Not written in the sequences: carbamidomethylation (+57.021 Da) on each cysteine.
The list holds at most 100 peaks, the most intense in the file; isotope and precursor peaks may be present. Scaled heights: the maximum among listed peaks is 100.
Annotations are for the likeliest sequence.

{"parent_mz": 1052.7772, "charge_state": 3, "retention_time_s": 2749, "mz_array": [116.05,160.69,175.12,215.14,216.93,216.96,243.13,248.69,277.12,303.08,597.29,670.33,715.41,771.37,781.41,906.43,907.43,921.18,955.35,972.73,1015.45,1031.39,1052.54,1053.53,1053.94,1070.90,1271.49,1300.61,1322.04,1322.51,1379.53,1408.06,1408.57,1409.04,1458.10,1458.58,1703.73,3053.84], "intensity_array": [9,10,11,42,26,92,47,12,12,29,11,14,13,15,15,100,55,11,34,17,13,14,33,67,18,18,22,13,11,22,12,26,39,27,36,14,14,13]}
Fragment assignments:
m/z 175.12: y1 +R
m/z 670.33: y6
m/z 771.37: y7 +T
m/z 1015.45: y9 +ED
m/z 1322.04: y25^2
m/z 1379.53: y26^2 +D
m/z 1408.06: y27^2 +G
m/z 243.13: b2 +EL
m/z 597.29: b6-18
m/z 1322.51: b26-17^2
m/z 215.14: a2
m/z 1408.57: y27^2 M+1
Best match: ELVGDTGSQEGDHEPSGSETEEDTSSSPHR (0.90)
Chemical formula: C124H190N38O59
Error: +2.0 ppm
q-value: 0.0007
Protein: Small integral membrane protein 13 (SMIM13, P0DJ93)
Position in protein: 43-72
Species: Homo sapiens
Neutral mass: 3155.310 Da
Order taken from the database: E1-L2, T6-E21, E22-D23, S25-H29

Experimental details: Species: Homo sapiens. Non-targeted proteomics of post-mortem brain tissue from Parkinson's disease patients with a GBA1 mutation, idiopathic Parkinson's disease patients and matched controls. The study asks how protein levels and pathways differ between these groups across five brain regions. Conditions of this sample: material: brain tissue; clinical group: idiopathic Parkinson's disease. Digestion protease: trypsin. Fragmentation: HCD; instrument: Q Exactive HF.